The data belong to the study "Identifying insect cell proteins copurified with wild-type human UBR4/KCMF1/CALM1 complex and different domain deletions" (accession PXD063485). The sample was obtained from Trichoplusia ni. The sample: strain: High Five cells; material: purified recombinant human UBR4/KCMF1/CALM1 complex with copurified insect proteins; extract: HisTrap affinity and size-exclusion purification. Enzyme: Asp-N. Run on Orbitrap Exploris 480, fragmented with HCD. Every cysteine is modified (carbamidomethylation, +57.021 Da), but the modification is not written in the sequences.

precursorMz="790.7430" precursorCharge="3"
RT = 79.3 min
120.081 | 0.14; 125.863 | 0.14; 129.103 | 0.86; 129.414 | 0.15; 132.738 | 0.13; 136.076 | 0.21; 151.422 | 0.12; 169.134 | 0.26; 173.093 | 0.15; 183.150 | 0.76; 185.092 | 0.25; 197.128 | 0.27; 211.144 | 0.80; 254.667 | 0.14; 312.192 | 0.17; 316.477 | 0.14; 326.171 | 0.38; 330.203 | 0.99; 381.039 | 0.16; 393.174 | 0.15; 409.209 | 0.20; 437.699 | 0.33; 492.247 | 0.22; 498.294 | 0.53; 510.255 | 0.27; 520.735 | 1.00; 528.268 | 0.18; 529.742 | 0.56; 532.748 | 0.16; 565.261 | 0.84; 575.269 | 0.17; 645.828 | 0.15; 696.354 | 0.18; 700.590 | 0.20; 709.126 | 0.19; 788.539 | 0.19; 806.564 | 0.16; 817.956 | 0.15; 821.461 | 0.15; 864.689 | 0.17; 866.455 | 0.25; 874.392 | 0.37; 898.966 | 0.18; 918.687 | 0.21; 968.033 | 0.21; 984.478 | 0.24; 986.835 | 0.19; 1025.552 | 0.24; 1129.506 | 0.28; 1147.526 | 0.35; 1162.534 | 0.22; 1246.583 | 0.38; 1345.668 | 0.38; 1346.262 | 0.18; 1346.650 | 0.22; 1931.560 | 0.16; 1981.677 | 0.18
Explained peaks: 330.203 = y3 +PLT; 498.294 = y5 +PA; 1025.552 = y10; 874.392 = b10; 437.699 = b10²⁺; 1147.526 = b13 +TTA; 1246.583 = b14 +V; 1345.668 = b15 +V; 312.192 = y3-H2O; 393.174 = b9-H2O²⁺; 529.742 = b12-H2O²⁺; 1129.506 = b13-H2O; 565.261 = b13-H2O²⁺; 326.171 = int PVE; 528.268 = int PVETT
Putative peptide: DGSKESAGAATTAVVPVETTPAPLT
Certainty: 0.90
Elemental formula: C101H168N26O39; Mass error: +4.6 ppm; Explained intensity: 37%; Bond coverage: 6 of 24; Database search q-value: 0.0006; Protein: Protein purity of essence (LOC113494523, A0A7E5VK81); Taxon: Trichoplusia ni